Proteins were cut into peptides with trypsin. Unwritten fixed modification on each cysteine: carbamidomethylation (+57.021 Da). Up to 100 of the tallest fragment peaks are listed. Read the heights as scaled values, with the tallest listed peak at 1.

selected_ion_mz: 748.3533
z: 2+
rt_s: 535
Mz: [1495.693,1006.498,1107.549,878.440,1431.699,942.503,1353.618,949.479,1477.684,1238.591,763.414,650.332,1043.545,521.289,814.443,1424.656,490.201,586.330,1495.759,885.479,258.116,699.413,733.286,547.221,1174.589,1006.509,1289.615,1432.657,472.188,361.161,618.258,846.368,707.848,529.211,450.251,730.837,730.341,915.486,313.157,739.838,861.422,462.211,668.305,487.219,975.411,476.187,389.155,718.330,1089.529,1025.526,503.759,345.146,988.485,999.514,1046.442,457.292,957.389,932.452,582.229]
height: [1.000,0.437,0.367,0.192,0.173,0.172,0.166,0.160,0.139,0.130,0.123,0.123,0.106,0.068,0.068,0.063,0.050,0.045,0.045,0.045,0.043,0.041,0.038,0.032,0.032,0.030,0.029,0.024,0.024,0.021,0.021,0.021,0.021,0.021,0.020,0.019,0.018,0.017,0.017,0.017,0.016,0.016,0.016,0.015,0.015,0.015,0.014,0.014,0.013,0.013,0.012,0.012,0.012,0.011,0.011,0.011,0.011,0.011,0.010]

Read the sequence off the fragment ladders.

The precursor at m/z 748.3533, charge 2+, has a neutral mass of 1494.692 Da.

y fragments, read from the C-terminus, starting with one water and one proton (19.018):
y? 450.251: +431.233 = a stretch of undetermined residues
y? 521.289: +71.038 = A
y? 650.332: +129.043 = E
y? 763.414: +113.082 = L/I
y? 878.440: +115.026 = D
y? 949.479: +71.039 = A
y? 1006.498: +57.019 = G
y? 1107.549: +101.051 = T
y? 1238.591: +131.042 = M
y? 1353.618: +115.027 = D
y? 1424.656: +71.038 = A
Last y -> MH+ (whole peptide): 71.04 = A

b ladder, starting at 1.007 for a proton, read from the N-terminus:
b? 389.155: +388.148 = a stretch of undetermined residues
b? 490.201: +101.046 = T
b? 547.221: +57.020 = G
b? 618.258: +71.037 = A
b? 733.286: +115.028 = D
b? 846.368: +113.082 = L/I
b? 975.411: +129.043 = E
b? 1046.442: +71.031 = A
Going from the last b ion to the whole peptide (MH+ minus water): 431.25 = a stretch of undetermined residues

So far the sequence reads AADMTGADLEA<431.233>, with masses in place of the unread parts. Leu and Ile weigh the same, so both are written L.

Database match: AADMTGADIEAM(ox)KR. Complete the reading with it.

431.233 Da is M(ox)KR, whose residues add up to 431.231.
Total: 1494.681 Da calculated, 1494.692 Da from the precursor.

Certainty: firm
Interpreted peaks: 1495.693 (parent), 1006.498 (y9), 1107.549 (y10), 878.440 (y7), 942.503 (y9-CH4SO), 1353.618 (y12), 949.479 (y8), 1238.591 (y11), 763.414 (y6), 650.332 (y5), 1043.545 (y10-CH4SO), 521.289 (y4), 814.443 (y7-CH4SO), 1424.656 (y13), 490.201 (b5), 586.330 (y5-CH4SO), 885.479 (y8-CH4SO), 699.413 (y6-CH4SO), 733.286 (b8), 547.221 (b6), 1174.589 (y11-CH4SO), 1289.615 (y12-CH4SO), 472.188 (b5-H2O), 618.258 (b7), 846.368 (b9), 529.211 (b6-H2O), 450.251 (y3), 739.838 (parent-NH3++), 861.422 (y7-NH3), 668.305 (y12-H2O++), 975.411 (b10), 389.155 (b4), 1089.529 (y10-H2O), 503.759 (y9++), 988.485 (y9-H2O), 1046.442 (b11), 457.292 (y4-CH4SO), 932.452 (y8-NH3)